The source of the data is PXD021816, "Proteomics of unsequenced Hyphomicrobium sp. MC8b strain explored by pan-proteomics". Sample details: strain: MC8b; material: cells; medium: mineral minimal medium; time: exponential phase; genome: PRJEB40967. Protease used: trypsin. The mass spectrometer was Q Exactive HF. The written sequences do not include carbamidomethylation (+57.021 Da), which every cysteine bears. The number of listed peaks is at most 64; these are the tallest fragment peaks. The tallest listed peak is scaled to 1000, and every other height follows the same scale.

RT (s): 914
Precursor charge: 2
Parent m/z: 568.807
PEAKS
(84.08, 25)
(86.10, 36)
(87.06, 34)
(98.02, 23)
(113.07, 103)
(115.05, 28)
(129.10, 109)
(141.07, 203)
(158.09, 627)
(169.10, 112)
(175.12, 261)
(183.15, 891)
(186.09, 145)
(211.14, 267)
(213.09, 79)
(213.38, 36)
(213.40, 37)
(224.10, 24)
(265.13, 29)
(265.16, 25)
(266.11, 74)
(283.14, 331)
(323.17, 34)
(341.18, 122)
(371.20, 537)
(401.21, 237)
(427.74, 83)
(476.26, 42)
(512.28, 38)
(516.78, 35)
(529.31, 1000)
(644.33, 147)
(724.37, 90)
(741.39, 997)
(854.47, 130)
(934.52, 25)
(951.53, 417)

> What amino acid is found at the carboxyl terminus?
Arginine (R)

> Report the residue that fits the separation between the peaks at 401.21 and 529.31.
The gap equals 128.10 and corresponds to lysine (K), which has a residue mass of 128.09.

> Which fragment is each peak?
84.08 is immonium K-17; 86.10 is immonium L/I; 87.06 is a1; 158.09 is a2; 169.10 is int(AP); 175.12 is y1; 183.15 is int(PL-28); 186.09 is b2; 211.14 is int(PL); 213.09 is int(PD); 265.13 is b3-18; 266.11 is b3-17; 283.14 is b3; 341.18 is int(PDK); 371.20 is y6(2+); 401.21 is y3; 427.74 is y7(2+); 476.26 is y8(2+); 512.28 is y4-17; 529.31 is y4; 644.33 is y5; 724.37 is y6-17; 741.39 is y6; 854.47 is y7; 951.53 is y8

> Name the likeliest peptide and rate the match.
NAPLPDKPER
Probability correct: 99%

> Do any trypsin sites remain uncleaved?
There are none.

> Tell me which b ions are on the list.
b2 and b3.

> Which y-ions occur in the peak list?
y1, y3, y4, y5, y6, y7 and y8.